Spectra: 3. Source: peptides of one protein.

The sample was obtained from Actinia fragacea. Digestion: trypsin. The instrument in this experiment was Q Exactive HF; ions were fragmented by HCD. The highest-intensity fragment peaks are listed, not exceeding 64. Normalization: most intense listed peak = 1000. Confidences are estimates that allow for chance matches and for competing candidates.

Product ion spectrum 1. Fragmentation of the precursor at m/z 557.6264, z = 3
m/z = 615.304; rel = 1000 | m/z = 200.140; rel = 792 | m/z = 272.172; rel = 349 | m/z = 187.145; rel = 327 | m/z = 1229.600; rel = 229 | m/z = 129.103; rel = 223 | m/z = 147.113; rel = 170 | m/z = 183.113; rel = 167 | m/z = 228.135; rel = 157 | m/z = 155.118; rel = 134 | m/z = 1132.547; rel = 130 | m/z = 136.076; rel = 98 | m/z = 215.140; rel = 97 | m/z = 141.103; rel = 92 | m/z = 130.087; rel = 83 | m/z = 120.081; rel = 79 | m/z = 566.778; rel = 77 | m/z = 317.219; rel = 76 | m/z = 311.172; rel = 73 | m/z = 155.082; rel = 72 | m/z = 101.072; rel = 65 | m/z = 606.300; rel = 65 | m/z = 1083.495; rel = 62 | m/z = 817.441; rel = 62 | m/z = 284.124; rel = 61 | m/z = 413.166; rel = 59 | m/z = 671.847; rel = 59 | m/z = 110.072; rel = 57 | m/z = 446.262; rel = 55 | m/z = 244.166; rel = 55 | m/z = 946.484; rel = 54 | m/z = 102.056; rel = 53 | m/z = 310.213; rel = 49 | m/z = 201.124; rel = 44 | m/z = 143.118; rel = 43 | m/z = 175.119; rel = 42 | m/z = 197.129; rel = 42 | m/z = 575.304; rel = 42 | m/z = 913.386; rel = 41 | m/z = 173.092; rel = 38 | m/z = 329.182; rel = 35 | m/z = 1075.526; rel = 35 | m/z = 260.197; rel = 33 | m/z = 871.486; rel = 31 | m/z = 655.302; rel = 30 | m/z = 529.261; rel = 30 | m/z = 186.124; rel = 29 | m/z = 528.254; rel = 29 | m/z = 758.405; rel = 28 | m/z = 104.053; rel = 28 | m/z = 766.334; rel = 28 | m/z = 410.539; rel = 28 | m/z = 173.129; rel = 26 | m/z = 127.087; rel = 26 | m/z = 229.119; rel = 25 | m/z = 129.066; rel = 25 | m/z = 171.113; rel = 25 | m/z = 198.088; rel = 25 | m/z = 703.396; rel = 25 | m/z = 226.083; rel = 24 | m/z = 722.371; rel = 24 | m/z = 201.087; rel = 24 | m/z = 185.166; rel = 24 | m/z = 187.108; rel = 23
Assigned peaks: 615.30 is y11(2+), 200.14 is a2, 187.15 is internal IT-CO, 1229.60 is y11, 129.10 is y1-H2O, 147.11 is y1, 228.14 is b2, 1132.55 is y10, 215.14 is internal IT, 130.09 is y1-NH3, 566.78 is y10(2+), 317.22 is y3, 311.17 is b3-H2O, 155.08 is internal PG, 606.30 is y11-H2O(2+), 817.44 is y7, 284.12 is internal PGE, 413.17 is internal PGEE, 671.85 is y12(2+), 446.26 is y4, 946.48 is y8, 102.06 is imm. E, 143.12 is internal GL-CO, 197.13 is internal IT-H2O, 575.30 is y5, 329.18 is b3, 1075.53 is y9, 260.20 is y2, 655.30 is internal PGEENK, 529.26 is y9-H2O(2+), 127.09 is internal PG-CO, 171.11 is internal GL, 703.40 is y6, 722.37 is y13(2+)
Likeliest peptide: NITLPGEENKEEGLK
Confidence: 99%

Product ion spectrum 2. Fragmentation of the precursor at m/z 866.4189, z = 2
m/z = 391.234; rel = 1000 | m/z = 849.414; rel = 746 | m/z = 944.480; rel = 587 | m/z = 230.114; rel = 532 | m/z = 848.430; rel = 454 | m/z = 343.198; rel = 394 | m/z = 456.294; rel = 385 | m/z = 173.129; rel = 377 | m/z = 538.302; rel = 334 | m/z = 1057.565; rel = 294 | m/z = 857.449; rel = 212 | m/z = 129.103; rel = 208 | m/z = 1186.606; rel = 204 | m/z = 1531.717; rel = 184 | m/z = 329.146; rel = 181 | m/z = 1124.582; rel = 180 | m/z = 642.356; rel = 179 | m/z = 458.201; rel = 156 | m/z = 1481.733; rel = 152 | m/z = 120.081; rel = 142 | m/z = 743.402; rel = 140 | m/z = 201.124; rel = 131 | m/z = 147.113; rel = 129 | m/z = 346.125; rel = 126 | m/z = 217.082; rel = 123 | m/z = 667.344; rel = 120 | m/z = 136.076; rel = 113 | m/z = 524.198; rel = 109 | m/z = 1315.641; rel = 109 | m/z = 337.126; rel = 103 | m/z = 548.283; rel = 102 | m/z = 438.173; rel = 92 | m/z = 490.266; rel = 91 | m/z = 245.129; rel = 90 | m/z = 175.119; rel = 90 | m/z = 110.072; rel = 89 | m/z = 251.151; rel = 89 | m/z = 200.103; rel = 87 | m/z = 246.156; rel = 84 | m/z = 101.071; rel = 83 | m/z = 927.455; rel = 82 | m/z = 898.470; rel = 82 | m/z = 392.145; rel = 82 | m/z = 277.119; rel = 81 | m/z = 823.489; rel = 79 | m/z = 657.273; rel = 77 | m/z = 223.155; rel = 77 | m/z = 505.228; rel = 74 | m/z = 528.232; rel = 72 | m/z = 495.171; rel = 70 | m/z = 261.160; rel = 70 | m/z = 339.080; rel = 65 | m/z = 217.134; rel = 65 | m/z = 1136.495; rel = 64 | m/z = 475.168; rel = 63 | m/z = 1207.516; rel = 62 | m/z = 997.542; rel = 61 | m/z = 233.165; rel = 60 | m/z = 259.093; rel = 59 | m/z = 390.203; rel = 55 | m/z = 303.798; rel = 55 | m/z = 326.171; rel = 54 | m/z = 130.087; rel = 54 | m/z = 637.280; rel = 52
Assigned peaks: 944.48 is y9, 456.29 is y4, 173.13 is a2, 1057.57 is y10, 857.45 is y8, 1186.61 is y11, 1531.72 is y14, 642.36 is y6, 743.40 is y7, 201.12 is b2, 346.13 is internal SEE, 1315.64 is y12, 175.12 is y1, 246.16 is y2, 927.46 is y9-NH3, 657.27 is b6-H2O, 528.23 is b5-H2O, 475.17 is internal SEEE
Likeliest peptide: TVSEEELSNTGEPIAR
Confidence: 90%

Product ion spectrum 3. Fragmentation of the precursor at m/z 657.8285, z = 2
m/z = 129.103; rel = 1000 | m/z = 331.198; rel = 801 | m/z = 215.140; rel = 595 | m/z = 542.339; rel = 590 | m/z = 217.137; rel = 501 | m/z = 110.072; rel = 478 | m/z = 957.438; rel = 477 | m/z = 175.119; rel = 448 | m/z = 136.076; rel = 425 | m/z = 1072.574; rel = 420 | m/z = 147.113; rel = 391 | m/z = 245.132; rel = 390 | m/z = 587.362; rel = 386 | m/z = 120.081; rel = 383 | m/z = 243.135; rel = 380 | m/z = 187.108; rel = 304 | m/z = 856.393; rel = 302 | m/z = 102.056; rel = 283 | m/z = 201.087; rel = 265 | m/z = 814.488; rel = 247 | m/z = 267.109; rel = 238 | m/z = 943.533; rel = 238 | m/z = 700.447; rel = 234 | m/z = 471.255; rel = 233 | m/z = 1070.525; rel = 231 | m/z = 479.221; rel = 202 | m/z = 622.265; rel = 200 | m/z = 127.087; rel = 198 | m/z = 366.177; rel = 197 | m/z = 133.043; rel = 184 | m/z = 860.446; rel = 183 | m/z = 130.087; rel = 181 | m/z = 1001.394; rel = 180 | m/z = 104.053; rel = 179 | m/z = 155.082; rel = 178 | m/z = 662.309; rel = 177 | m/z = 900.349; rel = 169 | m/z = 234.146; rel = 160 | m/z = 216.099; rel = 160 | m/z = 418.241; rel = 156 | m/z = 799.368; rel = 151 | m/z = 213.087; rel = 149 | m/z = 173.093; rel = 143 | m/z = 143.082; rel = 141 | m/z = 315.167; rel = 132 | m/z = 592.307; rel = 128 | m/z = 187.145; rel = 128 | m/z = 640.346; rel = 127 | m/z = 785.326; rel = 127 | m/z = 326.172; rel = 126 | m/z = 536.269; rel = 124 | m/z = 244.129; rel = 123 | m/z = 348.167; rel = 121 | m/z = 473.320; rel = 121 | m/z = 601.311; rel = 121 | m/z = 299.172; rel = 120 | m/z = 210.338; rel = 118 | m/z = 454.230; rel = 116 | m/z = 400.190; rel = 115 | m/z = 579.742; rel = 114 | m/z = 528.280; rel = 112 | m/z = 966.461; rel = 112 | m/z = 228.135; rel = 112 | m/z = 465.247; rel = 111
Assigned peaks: 217.14 is a2, 110.07 is imm. H, 957.44 is y9, 175.12 is y1, 245.13 is b2, 856.39 is y8, 102.06 is imm. E, 1070.53 is y10, 479.22 is y9(2+), 104.05 is imm. M, 662.31 is y6, 418.24 is y4, 799.37 is y7, 592.31 is y11(2+), 244.13 is internal GSV, 400.19 is y7(2+)
Likeliest peptide: MLITGHEDGSVR
Confidence: 99%

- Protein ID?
  Lethal(2) giant larvae protein homolog 1-like isoform X1 (LOC116296285, A0A6P8I5D4, Actinia tenebrosa).

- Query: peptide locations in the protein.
  MLITGHEDGSVR (430-441), TVSEEELSNTGEPIAR (621-636), NITLPGEENKEEGLK (734-748).

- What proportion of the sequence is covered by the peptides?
  43 of the 1192 residues, or 4%.